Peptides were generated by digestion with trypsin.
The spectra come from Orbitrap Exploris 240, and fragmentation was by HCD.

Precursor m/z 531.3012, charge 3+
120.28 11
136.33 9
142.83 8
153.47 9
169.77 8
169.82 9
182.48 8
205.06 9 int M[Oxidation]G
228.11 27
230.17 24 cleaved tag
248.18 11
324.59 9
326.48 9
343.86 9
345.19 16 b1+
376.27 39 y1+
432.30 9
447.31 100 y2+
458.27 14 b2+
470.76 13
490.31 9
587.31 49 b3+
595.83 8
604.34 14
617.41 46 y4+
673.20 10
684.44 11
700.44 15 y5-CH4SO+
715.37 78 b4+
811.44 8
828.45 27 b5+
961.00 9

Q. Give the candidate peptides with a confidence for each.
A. [TMT6plex]-DLEQLM[Oxidation]GIAK[TMT6plex]
Confidence: 99%

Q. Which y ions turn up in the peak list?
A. y1, y2 and y4.